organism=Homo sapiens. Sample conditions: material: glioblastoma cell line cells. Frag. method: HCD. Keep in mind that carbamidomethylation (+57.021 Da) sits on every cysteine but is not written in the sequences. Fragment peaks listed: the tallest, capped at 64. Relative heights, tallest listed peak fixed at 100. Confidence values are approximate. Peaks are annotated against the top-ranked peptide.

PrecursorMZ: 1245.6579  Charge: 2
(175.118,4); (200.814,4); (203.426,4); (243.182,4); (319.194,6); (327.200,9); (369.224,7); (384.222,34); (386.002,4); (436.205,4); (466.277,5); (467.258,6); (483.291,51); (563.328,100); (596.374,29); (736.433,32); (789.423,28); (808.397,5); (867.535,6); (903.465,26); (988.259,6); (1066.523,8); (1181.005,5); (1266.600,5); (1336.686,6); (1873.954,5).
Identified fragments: 175.118 (y1), 369.224 (y3), 466.277 (y4), 563.328 (y5), 789.423 (y7), 903.465 (y8), 1066.523 (y9), 327.200 (b3), 384.222 (b4), 483.291 (b5), 596.374 (b6), 867.535 (b9), 736.433 (b8-18)
Suggested sequence: (+43.01)-ILGGVISAISEAAAQYNPEPPPPR (confidence 0.90)
Modified residues: carbamylation on the N-terminus
Monoisotopic mass: 2489.2914 Da
Precursor error: +3.9 ppm
Bonds covered: 12 of 23
Source protein: Calpain small subunit 1 (CAPNS1, P04632)
Protein's organism: Homo sapiens
Measured neutral mass: 2489.301 Da
Residues whose order the peaks leave open: I1-G3, S7-I9, S10-Q15, P18-E19